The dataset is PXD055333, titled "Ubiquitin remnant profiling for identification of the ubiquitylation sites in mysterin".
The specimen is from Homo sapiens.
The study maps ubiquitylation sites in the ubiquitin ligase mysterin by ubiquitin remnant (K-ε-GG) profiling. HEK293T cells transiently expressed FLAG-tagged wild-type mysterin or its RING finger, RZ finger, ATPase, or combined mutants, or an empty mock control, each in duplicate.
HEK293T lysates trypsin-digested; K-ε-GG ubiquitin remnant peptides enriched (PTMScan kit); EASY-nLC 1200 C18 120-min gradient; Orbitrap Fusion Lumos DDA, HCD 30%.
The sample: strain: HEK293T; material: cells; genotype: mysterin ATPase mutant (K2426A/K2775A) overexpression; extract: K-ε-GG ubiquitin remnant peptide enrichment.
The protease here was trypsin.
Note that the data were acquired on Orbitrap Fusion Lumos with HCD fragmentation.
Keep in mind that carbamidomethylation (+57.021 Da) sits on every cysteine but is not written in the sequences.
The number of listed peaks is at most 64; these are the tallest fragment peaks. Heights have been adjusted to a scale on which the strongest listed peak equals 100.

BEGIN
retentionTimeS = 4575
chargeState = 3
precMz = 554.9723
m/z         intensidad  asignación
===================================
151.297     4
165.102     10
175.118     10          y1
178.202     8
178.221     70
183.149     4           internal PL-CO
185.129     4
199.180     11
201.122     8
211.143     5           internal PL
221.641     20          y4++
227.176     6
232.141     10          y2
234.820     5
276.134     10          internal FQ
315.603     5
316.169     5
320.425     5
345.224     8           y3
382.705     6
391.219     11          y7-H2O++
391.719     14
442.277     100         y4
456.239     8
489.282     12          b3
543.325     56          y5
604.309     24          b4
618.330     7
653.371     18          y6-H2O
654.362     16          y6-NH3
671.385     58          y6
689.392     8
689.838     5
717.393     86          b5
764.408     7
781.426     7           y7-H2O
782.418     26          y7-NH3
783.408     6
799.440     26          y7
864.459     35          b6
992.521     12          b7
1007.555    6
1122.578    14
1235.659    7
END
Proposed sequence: K[+114.0429]FVDIFQQTPLGR - near certain
Modified residues: a diglycine remnant of ubiquitin on K1
Error: +3.7 ppm
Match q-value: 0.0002
Organism: Homo sapiens
Precursor neutral mass: 1661.895 Da